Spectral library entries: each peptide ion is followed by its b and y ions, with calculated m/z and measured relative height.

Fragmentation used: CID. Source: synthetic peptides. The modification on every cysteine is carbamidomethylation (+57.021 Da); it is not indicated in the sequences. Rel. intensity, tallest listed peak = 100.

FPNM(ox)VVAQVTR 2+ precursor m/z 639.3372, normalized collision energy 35
245.128 7 "b2"
276.167 7 "y2"
287.669 1 "y5++"
337.203 1 "y6++"
359.171 9 "b3"
375.235 11 "y3"
386.737 1 "y7++"
460.255 3 "y8++"
503.294 18 "y4"
506.207 11 "b4"
517.277 13 "y9++"
565.803 100 "y10++"
574.331 56 "y5"
605.275 16 "b5"
673.399 71 "y6"
704.344 12 "b6"
772.468 45 "y7"
775.381 5 "b7"
903.439 5 "b8"
919.503 14 "y8"
1002.508 5 "b9"
1033.546 24 "y9"
1103.555 3 "b10"
1130.599 1 "y10"

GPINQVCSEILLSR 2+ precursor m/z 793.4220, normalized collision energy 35
262.151 13 "y2"
268.166 3 "b3"
375.235 17 "y3"
382.208 6 "b4"
409.243 1 "y7++"
488.319 33 "y4"
489.258 5 "y8++"
510.267 8 "b5"
538.792 1 "y9++"
601.403 13 "y5"
602.821 3 "y10++"
609.336 10 "b6"
659.843 16 "y11++"
716.385 2 "y12++"
730.446 8 "y6"
764.911 8 "y13++"
769.366 6 "b7"
817.478 23 "y7"
856.398 2 "b8"
977.508 100 "y8"
985.441 4 "b9"
1076.577 68 "y9"
1098.525 13 "b10"
1204.635 22 "y10"
1211.609 12 "b11"
1318.678 27 "y11"
1324.693 15 "b12"
1411.725 3 "b13"
1431.762 4 "y12"

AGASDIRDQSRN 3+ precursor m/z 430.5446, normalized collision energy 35
129.066 5 "b2"
133.061 1 "y1"
145.085 1 "y2++"
200.103 11 "b3"
287.135 4 "b4"
289.162 1 "y2"
310.143 3 "y5++"
336.177 6 "b7++"
376.194 3 "y3"
388.194 33 "y6++"
393.691 11 "b8++"
402.162 18 "b5"
444.736 87 "y7++"
457.720 1 "b9++"
501.236 1 "b10++"
502.249 24 "y8++"
504.252 10 "y4"
515.246 1 "b6"
545.765 100 "y9++"
579.286 3 "b11++"
581.284 89 "y10++"
609.795 76 "y11++"
619.279 6 "y5"
671.347 1 "b7"
775.381 1 "y6"
786.374 1 "b8"